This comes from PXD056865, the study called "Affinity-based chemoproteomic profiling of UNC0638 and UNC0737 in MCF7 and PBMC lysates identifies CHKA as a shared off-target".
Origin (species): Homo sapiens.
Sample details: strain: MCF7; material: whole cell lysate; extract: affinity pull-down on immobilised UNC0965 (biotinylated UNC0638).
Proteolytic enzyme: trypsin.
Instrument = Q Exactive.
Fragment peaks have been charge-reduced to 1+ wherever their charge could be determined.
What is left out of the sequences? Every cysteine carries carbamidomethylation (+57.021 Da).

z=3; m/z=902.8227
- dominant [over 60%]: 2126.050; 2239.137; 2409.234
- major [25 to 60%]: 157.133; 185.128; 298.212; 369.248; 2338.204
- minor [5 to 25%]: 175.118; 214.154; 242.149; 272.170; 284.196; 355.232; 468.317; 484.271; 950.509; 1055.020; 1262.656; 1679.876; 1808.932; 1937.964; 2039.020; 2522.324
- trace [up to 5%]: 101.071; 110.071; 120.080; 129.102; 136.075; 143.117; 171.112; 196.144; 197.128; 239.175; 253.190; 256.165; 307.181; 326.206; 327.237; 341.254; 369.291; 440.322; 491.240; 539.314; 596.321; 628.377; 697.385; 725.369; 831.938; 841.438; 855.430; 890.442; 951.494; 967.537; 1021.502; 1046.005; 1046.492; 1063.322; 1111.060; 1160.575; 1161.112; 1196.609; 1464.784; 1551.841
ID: AIIAVLSTEEQSAGLQQPSGIGQRPR
Confidence: probable, 90%
Could also be: none found
Modified residues: none; Molecular formula: C115H196N36O39; Cleavages seen: 15 of 25; Measured neutral mass: 2705.446 Da; Order not shown by the fragments: A1-I2, S12-A13, G14-Q17, P18-I21, G22-R24
Ion assignments: 175.118 is y1 | 272.170 is y2 | 307.181 is y5++ | 967.537 is y9 | 484.271 is y9++ | 697.385 is y13++ | 1551.841 is y15 | 1679.876 is y16 | 1808.932 is y17 | 1937.964 is y18 | 2039.020 is y19 | 2126.050 is y20 | 2239.137 is y21 | 2338.204 is y22 | 2409.234 is y23 | 2522.324 is y24 | 185.128 is b2 | 298.212 is b3 | 369.248 is b4 | 468.317 is b5 | 596.321 is y5-NH3 | 950.509 is y9-NH3 | 831.938 is y16-NH3++ | 1055.020 is y20-NH3++ | 1111.060 is y21-H2O++ | 1196.609 is y23-NH3++ | 157.133 is a2 | 341.254 is a4 | 440.322 is a5 | 143.117 is internal AV-CO | 171.112 is internal AV | 214.154 is internal LQ-CO | 242.149 is internal LQ | 284.196 is internal IAV | 101.071 is imm(Q)